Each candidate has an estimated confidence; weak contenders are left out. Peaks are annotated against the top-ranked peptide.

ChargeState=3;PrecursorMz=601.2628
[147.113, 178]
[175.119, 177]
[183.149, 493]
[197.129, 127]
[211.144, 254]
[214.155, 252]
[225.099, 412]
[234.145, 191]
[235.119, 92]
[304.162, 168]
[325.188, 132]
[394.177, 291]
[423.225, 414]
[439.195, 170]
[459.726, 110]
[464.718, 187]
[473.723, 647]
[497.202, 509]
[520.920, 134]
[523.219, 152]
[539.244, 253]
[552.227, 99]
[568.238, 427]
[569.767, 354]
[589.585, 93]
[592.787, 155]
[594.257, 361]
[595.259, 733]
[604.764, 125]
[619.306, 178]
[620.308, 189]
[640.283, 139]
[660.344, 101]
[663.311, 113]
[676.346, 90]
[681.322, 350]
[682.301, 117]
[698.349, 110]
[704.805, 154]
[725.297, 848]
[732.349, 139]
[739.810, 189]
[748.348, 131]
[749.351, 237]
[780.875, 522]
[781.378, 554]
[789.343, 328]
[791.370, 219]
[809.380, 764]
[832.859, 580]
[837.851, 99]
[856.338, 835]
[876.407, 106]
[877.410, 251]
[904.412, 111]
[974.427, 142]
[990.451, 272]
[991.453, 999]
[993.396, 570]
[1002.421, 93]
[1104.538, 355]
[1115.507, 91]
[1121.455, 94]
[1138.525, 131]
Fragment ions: y_1 = 147.113; y_2 = 234.145; y_3 = 394.177; y_4 = 523.219; y_5 = 594.257; y_6 = 725.297; y_7 = 856.338; y_8 = 993.396; y_8^2 = 497.202; y_9 = 1121.455; y_11^2 = 682.301; y_12^2 = 739.810; y_13^2 = 789.343; y_14^2 = 832.859; b_2 = 225.099; b_4 = 439.195; b_5 = 568.238; b_6 = 681.322; b_7 = 809.380; b_8^2 = 473.723; b_9^2 = 539.244; b_10^2 = 604.764; b_11^2 = 640.283; b_12^2 = 704.805; y_9-H2O^2 = 552.227; b_6-H2O = 663.311; b_7-H2O = 791.370; b_8-H2O^2 = 464.718; precursor-H2O^3 = 595.259
Plausible peptides: {"HSVDELQHMMAEC(+57.02)SK": "99%"}
PTMs: carbamidomethylation on C13
Molecular formula: C72H116N22O26S3
Precursor error: +4.0 ppm
Matched intensity: 56%
Source protein: Carnitine O-palmitoyltransferase 2, mitochondrial (Cpt2, G3GTN3)
Location: 524-538
Species: Cricetulus griseus
Residues whose order the peaks leave open: none

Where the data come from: Material from Cricetulus griseus was analysed. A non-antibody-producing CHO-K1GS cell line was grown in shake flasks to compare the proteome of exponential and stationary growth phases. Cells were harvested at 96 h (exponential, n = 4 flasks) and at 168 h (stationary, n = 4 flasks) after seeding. The sample: strain: CHO-K1GS (non-antibody producing); material: cell pellet; medium: CD FortiCHO with 4 mM L-glutamine; treatment: cycloheximide before harvest; dose: 100 µg/ml for 5 min; time: 96 h (exponential phase). Digestion of the proteins employed trypsin. Spectra were acquired by HCD fragmentation; the instrument was Orbitrap Eclipse.